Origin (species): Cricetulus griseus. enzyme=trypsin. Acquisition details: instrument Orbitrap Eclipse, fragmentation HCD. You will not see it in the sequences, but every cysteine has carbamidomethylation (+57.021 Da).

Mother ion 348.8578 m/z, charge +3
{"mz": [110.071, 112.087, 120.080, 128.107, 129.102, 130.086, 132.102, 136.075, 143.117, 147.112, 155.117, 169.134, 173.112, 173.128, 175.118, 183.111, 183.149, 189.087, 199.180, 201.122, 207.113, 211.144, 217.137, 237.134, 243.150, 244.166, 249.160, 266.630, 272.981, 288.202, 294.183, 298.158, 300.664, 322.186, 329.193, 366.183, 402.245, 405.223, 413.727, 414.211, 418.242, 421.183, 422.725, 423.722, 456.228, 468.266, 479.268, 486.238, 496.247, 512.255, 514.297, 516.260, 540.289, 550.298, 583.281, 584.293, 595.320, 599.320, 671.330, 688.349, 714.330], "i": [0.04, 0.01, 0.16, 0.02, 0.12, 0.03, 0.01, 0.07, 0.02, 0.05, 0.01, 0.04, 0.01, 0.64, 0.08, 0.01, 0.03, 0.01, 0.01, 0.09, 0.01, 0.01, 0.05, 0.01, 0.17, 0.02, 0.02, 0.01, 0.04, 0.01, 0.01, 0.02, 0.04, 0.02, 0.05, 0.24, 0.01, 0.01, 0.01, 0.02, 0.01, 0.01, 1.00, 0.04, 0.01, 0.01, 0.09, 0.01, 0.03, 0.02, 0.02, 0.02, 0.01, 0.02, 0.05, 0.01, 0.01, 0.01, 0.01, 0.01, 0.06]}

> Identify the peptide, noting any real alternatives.
SLLMDRPGR
Assignment confidence: 99%

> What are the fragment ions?
R-NH3 immonium: 112.087
a2: 173.128
y1: 175.118
b2-H2O: 183.111
b2: 201.122
y4++: 243.150
y5++: 300.664
y3: 329.193
y6++: 366.183
y7-NH3++: 414.211
y7++: 422.725
y4-NH3: 468.266
y8++: 479.268
LMDR internal: 516.260
y6-NH3: 714.330

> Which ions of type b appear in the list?
b2.

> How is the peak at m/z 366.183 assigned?
Ion y6++ is the peak at m/z 366.183: the last 6 residues (MDRPGR), charge 2+.